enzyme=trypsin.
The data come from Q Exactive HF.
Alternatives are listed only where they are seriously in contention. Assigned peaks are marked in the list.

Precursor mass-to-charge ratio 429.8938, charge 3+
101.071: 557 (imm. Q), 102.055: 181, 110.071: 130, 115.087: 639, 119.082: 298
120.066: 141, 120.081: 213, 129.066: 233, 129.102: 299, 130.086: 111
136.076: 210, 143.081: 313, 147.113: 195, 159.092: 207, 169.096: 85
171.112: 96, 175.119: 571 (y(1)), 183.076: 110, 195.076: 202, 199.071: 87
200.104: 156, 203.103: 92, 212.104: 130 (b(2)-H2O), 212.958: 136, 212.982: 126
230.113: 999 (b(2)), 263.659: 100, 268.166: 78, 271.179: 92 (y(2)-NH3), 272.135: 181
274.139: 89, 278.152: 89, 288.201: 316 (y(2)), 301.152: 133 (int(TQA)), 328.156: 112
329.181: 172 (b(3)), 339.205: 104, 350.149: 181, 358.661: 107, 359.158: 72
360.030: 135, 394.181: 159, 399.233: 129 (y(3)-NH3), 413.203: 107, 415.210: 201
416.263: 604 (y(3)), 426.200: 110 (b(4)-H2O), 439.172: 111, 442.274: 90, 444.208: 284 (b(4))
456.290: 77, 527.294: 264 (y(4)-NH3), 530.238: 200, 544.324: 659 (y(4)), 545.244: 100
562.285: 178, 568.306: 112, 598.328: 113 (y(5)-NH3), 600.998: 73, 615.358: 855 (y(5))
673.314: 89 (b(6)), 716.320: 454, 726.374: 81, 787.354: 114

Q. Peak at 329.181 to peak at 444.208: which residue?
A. The interval measures 115.027 and matches aspartate (D), residue mass 115.027.

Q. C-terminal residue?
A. R, arginine.

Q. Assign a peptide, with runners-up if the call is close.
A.
1. TQVDTQAQQLR - 99%

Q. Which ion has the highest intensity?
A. The peak at m/z 230.113 belongs to b(2), i.e. the first 2 residues (TQ), charge 1+.